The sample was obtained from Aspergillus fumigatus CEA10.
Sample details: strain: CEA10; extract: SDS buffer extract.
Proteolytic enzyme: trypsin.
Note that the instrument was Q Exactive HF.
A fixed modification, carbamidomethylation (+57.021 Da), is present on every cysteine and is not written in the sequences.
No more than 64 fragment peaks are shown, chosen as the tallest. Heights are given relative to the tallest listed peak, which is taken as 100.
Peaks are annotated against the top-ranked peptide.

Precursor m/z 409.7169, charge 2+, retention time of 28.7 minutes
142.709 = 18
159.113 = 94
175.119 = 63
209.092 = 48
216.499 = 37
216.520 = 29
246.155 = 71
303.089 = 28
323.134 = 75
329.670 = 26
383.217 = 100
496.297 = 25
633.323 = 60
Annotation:
y1	175.119
b2	209.092
y2	246.155
b3	323.134
y3	383.217
y4	496.297
Proposed sequence: [Gln->pyro-Glu]-QPNLHAR
Confidence: near certain
Elemental formula: C35H55N13O10
Theoretical neutral mass: 817.4195 Da
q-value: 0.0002
Protein: Outer mitochondrial membrane protein porin (KXV57_005548, A0A229YAJ2)
Residues: 177-183
Order taken from the database: Q1-P2